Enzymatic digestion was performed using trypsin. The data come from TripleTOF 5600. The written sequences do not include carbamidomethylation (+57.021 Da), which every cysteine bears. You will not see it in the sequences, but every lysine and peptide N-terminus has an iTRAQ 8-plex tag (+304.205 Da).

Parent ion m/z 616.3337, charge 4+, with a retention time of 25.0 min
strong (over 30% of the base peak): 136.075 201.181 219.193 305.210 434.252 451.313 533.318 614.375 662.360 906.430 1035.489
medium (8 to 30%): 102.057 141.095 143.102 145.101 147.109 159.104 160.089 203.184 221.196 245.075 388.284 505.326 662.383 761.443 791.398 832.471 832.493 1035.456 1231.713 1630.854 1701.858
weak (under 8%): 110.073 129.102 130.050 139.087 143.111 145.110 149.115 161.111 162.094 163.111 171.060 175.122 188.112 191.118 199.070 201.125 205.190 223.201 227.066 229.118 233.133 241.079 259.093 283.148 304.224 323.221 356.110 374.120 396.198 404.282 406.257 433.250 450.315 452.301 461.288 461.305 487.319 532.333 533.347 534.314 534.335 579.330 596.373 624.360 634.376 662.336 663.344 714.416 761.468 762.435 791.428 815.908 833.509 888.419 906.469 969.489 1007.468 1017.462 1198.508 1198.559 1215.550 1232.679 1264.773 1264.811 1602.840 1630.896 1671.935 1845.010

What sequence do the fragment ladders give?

The uncharged mass of the precursor at m/z 616.3337 (4+) is 2461.306 Da.

Reading from the C-terminal end, the y series starts at water plus a proton (19.018):
y1 451.313: +432.295 = K(+304.21)
y2 614.375: +163.062 = Y
y3 761.443: +147.068 = F
y4 832.493: +71.050 = A
y(n) 1671.935: +839.442 = unidentified residues
Whole peptide (MH+) minus the last y ion: 790.38 = unidentified residues

Reading from the N-terminal end, the b series starts at a proton (1.007):
b1 434.252: +433.245 = E with the terminal +304.21
b2 533.318: +99.066 = V
b3 662.360: +129.042 = E
b4 791.398: +129.038 = E
b5 906.430: +115.032 = D
b6 1035.489: +129.059 = E
b8 1630.854: +595.365 = possibly K(+304.21) + Y (order not shown)

Together the steps give EVEEDE<gap 595.365>AFYK, with each open stretch written as its mass.

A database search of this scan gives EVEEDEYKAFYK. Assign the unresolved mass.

Gap 595.365 -> YK[iTRAQ8plex] (595.364)
The whole peptide comes to 2461.314 Da, against 2461.306 measured.

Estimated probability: 0.99
Fragment matches:
- 451.313: y1+
- 614.375: y2+
- 761.443: y3+
- 832.493: y4+
- 1264.773: y5+
- 714.416: y6++
- 1671.935: y8+
- 434.252: b1+
- 533.318: b2+
- 662.360: b3+
- 791.398: b4+
- 906.430: b5+
- 1035.489: b6+
- 1198.508: b7+
- 1630.854: b8+
- 815.908: b8++
- 1701.858: b9+
- 888.419: b5-H2O+
- 1017.462: b6-H2O+
- 406.257: a1+
- 505.326: a2+
- 634.376: a3+
- 1007.468: a6+
- 1602.840: a8+
- 227.066: int. ED-H2O
- 229.118: int. VE
- 245.075: int. ED
- 136.075: imm. Y
- 305.210: cleaved tag